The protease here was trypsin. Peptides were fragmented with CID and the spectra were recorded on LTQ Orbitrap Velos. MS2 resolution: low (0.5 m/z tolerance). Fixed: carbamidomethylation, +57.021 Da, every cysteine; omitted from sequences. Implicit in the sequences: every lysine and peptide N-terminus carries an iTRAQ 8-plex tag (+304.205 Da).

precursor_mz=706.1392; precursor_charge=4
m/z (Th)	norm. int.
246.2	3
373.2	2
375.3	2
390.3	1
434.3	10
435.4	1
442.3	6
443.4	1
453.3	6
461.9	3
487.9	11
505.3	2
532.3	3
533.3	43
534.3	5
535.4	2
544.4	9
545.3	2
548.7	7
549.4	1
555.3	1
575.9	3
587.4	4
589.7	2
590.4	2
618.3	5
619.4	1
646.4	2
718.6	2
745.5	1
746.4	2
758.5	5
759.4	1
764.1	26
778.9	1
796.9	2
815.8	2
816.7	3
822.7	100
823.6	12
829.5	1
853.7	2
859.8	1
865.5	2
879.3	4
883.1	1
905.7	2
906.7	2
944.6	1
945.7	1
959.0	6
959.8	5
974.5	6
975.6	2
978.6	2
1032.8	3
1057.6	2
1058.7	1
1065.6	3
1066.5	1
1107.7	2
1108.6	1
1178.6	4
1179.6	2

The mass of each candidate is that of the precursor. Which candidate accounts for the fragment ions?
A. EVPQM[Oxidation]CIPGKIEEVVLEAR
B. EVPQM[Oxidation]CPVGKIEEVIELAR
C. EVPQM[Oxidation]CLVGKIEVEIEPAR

A

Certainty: 99%
Matched peaks: {"246.2": "y2", "434.3": "b1", "435.4": "b1 13C", "505.3": "a2", "533.3": "b2", "534.3": "b2 13C", "548.7": "y12(3+)", "587.4": "y5", "758.5": "b4", "759.4": "b4 13C", "764.1": "y17(3+)", "822.7": "y12(2+)", "879.3": "y13(2+)", "959.0": "y14(2+)", "1032.8": "y15(2+)", "1057.6": "y9", "1058.7": "y9 13C", "1065.6": "b6", "1066.5": "b6 13C", "1178.6": "b7", "1179.6": "b7 13C"}